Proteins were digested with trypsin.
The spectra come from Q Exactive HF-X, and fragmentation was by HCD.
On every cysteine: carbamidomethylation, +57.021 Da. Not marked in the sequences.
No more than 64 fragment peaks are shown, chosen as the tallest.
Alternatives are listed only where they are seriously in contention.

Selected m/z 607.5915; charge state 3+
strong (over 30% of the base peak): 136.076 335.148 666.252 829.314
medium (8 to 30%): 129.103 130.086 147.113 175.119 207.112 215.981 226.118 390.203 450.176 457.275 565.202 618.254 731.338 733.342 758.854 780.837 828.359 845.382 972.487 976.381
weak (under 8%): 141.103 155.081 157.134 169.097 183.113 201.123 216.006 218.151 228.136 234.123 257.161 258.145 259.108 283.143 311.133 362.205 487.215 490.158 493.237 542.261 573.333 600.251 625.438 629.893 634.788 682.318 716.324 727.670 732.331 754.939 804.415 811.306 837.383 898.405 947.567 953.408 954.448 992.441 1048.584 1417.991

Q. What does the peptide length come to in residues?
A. Peptide length = 14 residues.

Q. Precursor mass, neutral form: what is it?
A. The value is 1819.753 Da, the product of (m/z − 1.00728) and 3.

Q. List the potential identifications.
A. KQDEMVNFYTDDCR (99%)

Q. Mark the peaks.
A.
m/z 136.076: Y immonium
m/z 175.119: y1
m/z 257.161: b2
m/z 335.148: y2
m/z 450.176: y3
m/z 565.202: y4
m/z 666.252: y5
m/z 731.338: b6
m/z 811.306: y6-H2O
m/z 828.359: b7-NH3
m/z 829.314: y6
m/z 845.382: b7
m/z 976.381: y7
m/z 992.441: b8

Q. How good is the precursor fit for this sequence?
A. The calculated m/z comes out at 607.5908, for an error of +1.2 ppm.

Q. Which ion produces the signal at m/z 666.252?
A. Ion: y5. m/z: 666.252. Corresponds to the last 5 residues (TDDCR), charge 1+.

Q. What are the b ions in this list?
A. b2, b6, b7 and b8.

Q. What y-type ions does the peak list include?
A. y1, y2, y3, y4, y5, y6 and y7.